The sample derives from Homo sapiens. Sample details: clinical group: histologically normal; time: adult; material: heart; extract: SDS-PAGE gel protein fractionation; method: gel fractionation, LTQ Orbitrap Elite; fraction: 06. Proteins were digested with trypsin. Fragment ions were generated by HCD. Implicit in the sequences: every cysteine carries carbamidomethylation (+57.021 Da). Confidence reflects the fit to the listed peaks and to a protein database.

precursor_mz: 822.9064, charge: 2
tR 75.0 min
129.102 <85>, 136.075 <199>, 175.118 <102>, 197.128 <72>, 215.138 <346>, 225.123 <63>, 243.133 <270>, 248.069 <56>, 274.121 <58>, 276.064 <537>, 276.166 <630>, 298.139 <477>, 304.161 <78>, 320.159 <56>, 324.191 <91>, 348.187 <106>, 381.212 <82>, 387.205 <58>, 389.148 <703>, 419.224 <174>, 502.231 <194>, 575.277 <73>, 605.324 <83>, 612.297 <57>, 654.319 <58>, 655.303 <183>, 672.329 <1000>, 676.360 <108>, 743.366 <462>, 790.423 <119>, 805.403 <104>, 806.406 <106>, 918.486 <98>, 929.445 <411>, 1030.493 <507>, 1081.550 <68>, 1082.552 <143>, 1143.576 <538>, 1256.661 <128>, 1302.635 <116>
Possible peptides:
1. DCLILTWAPPSDTR	0.99
PTMs: only the fixed ones
Calculated mass: 1643.7977 Da
Error: +0.3 ppm
Backbone bonds with an ion: 10 of 13
Protein match: Myomesin-3 (MYOM3, Q5VTT5)
Protein's organism: Homo sapiens
Observed mass: 1643.798 Da
Order not shown by the fragments: D1-C2, P10-D12
Fragment ions: 175.118 y1; 276.166 y2; 575.277 y5; 672.329 y6; 743.366 y7; 929.445 y8; 1030.493 y9; 1143.576 y10; 1256.661 y11; 276.064 b2; 389.148 b3; 502.231 b4; 654.319 y6-H2O; 655.303 y6-NH3; 248.069 a2; 197.128 internal-LT-H2O; 215.138 internal-LT; 274.121 internal-CL; 387.205 internal-CLI